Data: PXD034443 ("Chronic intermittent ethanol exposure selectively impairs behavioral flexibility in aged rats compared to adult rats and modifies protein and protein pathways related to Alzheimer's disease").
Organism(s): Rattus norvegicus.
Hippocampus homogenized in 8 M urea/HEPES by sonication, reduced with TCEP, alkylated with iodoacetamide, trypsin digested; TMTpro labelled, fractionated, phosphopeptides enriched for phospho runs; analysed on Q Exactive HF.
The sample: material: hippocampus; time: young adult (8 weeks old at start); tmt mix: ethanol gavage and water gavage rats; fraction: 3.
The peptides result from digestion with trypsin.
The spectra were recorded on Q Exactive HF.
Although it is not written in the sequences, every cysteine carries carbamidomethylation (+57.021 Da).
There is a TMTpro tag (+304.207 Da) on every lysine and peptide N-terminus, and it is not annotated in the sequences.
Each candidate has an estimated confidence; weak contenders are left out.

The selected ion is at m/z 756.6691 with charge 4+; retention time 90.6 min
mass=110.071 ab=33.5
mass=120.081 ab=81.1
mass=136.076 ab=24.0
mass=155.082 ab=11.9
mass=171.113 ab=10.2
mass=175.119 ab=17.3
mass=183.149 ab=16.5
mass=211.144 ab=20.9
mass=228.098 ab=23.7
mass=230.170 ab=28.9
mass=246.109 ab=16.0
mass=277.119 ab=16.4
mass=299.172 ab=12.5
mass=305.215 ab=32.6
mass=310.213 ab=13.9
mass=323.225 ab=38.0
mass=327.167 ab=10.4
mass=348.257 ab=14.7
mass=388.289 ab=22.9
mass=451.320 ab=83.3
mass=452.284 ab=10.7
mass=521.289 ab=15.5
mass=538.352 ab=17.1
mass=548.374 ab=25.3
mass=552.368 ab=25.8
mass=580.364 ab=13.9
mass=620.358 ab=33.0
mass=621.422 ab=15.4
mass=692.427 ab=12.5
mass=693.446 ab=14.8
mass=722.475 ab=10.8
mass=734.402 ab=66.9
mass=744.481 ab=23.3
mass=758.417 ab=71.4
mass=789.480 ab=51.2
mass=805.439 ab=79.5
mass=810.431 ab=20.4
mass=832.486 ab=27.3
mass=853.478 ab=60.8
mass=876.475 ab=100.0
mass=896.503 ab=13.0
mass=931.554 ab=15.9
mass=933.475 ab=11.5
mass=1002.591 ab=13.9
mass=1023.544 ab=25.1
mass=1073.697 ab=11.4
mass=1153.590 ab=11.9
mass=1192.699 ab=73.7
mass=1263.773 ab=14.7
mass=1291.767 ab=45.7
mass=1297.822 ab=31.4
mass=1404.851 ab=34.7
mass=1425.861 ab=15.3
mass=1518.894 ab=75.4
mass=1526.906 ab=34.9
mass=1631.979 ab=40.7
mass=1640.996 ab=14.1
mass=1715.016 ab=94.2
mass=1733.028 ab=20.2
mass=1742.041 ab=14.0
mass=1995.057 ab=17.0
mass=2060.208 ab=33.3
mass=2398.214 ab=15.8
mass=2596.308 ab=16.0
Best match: ESVNAAFEMTLTEGNKLEK
Probability correct: 0.99
Mods: only the fixed ones; Precursor mass error: +0.2 ppm; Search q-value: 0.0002; Residues whose order the peaks leave open: E1-S2, E8-L11, E13-K16
Fragment matches: y1 +K at 451.320, y2 +E at 580.364, y3 +L at 693.446, y7 at 1425.861, y8 +T at 1526.906, b2 +ES at 521.289, b3 +V at 620.358, b4 +N at 734.402, b5 +A at 805.439, b6 +A at 876.475, b7 +F at 1023.544, internal NKLE at 789.480, immonium F at 120.081, whole tag at 305.215